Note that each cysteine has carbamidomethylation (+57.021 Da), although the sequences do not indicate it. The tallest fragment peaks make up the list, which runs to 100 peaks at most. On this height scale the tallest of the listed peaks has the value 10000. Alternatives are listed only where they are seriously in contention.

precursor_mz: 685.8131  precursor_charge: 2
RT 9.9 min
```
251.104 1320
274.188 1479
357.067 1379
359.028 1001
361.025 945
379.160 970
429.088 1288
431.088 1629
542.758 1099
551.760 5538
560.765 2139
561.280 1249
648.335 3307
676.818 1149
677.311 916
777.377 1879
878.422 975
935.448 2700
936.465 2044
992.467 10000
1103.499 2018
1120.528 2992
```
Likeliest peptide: SYQGGTESTGEVR, 99%
Mass error: +0.5 ppm; Bonds covered: 7 of 12; Species: Myxococcus xanthus; Observed mass: 1369.612 Da; Cleavage: one end was not made by the enzyme
Assignments:
y(10) 992.467
y(11)-H2O++ 551.760
y(6) 648.335
y(11) 1120.528
y(9) 935.448
y(11)++ 560.765
y(11)-NH3 1103.499
y(7) 777.377
y(2) 274.188
b(2) 251.104
prec-H2O++ 676.818
y(8) 878.422
b(3) 379.160
prec-NH3++ 677.311

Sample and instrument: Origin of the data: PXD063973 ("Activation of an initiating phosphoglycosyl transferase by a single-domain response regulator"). The sample was obtained from Myxococcus xanthus DK 1622. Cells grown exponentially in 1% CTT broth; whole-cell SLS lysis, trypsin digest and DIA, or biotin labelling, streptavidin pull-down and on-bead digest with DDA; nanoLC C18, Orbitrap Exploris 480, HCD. The sample: strain: DK1622 background; material: cells. Proteolysis: trypsin. The peptide ions were fragmented by HCD; the mass spectrometer was Orbitrap Exploris 480.